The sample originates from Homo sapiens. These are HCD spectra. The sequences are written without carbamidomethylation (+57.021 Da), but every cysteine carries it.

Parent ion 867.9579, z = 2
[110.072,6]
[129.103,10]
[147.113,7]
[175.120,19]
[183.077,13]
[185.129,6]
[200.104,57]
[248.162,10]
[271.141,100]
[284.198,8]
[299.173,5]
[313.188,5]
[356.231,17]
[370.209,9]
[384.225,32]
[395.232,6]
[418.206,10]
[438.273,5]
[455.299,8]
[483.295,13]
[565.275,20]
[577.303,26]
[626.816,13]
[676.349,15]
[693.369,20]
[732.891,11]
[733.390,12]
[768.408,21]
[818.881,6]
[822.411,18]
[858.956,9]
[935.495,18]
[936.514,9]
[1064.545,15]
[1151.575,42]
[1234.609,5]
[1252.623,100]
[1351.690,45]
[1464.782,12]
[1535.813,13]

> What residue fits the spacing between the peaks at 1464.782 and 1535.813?
The gap is 71.031, which matches alanine (A), residue mass 71.037.

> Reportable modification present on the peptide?
None to report.

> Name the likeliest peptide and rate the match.
AQALVTSELEKFQDR
Assignment confidence: 0.99

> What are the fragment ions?
| m/z | ion |
|---|---|
| 271.141 | b3+ |
| 1252.623 | y10+ |
| 200.104 | b2+ |
| 1351.690 | y11+ |
| 1151.575 | y9+ |
| 384.225 | b4+ |
| 768.408 | y13++ |
| 693.369 | y5+ |
| 565.275 | y4+ |
| 175.120 | y1+ |
| 935.495 | y7+ |
| 822.411 | y6+ |
| 356.231 | a4+ |
| 676.349 | y11++ |
| 1064.545 | y8+ |
| 1535.813 | y13+ |
| 626.816 | y10++ |
| 483.295 | b5+ |
| 183.077 | b2-NH3+ |
| 1464.782 | y12+ |
| 733.390 | y12++ isotope |
| 732.891 | y12++ |
| 418.206 | y3+ |
| 858.956 | prec-H2O++ |
| 284.198 | internal-ALV |
| 455.299 | a5+ |
| 185.129 | internal-AL |
| 313.188 | internal-QAL |
| 1234.609 | y10-H2O+ |

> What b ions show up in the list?
b2, b3, b4 and b5.

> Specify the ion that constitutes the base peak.
m/z: 271.141 | Ion: b3+ | Description: the first 3 residues (AQA), charge 1+